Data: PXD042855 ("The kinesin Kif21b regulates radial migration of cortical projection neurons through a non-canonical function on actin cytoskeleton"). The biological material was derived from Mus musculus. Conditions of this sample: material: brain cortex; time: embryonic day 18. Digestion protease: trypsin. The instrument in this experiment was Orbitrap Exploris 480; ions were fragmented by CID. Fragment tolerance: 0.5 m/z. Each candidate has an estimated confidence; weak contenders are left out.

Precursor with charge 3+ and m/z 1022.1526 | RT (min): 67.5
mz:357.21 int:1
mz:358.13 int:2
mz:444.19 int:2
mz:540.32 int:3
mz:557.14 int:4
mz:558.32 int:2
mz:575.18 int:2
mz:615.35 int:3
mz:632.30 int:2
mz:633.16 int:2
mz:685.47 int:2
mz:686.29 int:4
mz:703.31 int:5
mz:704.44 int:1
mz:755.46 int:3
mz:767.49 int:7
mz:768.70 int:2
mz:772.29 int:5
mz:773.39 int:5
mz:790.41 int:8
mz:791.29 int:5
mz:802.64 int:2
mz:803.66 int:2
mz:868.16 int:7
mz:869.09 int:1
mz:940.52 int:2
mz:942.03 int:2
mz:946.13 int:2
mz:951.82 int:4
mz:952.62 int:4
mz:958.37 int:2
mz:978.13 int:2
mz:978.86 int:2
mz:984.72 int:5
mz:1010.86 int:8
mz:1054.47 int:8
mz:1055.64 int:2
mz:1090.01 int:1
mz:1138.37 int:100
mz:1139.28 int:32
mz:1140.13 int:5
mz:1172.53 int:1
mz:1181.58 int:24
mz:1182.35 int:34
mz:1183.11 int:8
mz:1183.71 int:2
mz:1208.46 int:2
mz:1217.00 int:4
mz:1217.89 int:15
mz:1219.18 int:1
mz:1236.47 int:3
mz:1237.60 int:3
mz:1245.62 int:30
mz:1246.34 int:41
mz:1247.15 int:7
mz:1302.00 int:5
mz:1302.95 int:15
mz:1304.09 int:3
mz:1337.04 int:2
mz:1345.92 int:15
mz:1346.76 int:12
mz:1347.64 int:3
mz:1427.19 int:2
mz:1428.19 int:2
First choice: NPYSLGASPAGPAFGGSPATSMEDASEVIRK (confidence 90%)
Mods: none
Elemental formula: C132H206N36O46S
Calculated monoisotopic mass: 3063.4608 Da
Precursor error: -8.1 ppm
Explained intensity: 47%
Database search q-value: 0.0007
Residues the ladder does not order: N1-P2, P9-A10, G11-F14, G15-S17, P18-K31
Peaks accounted for:
615.35: b6-NH3
686.29: b7-NH3
703.31: b7
704.44: b7 isotope
767.49: y14++
772.29: b8-H2O
790.41: b8
791.29: b8 isotope
868.16: y17++
1054.47: y21++
1138.37: y23++
1181.58: y24++
1217.00: y25++
1245.62: y26++
1302.00: y27++
1345.92: y28++
1427.19: y29++